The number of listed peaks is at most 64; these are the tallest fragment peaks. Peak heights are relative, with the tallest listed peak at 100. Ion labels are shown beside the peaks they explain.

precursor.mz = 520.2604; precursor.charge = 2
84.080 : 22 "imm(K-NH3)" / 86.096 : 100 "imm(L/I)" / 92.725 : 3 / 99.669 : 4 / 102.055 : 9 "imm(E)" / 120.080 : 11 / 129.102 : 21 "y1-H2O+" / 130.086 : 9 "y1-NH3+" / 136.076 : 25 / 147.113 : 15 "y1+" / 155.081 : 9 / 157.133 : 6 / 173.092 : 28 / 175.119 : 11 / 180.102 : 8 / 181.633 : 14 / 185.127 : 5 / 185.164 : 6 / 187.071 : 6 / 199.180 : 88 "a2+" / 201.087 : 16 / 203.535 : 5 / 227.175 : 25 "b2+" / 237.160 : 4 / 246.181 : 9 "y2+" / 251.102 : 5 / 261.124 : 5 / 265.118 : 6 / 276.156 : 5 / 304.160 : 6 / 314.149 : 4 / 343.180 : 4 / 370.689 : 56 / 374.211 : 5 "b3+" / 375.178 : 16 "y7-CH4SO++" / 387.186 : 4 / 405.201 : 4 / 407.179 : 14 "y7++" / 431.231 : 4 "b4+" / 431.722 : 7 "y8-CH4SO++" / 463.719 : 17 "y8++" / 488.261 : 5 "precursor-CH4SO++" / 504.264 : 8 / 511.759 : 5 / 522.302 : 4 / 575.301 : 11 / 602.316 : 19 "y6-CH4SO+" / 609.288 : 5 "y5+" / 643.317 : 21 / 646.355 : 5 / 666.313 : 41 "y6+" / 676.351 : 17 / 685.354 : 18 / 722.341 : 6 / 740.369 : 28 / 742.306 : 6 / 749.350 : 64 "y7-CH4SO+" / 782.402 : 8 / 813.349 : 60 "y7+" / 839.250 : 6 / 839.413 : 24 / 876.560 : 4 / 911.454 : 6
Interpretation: LIM(ox)GSM(ox)EVK
Estimated confidence: 0.99
PTMs: oxidation on M3 and oxidation on M6 | Molecular formula: C43H78N10O15S2 | Intensity explained: 56% | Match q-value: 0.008 | Precursor neutral mass: 1038.506 Da | Order taken from the database: S5-E7

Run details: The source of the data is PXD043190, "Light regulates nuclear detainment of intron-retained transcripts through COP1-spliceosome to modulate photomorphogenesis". The sample comes from Arabidopsis thaliana. The sample: genotype: DCS2 overexpression (YFP tag); treatment: immunoprecipitation bait DCS2 (YFP tag). The protease here was trypsin. Recorded with HCD fragmentation (instrument: Orbitrap Fusion).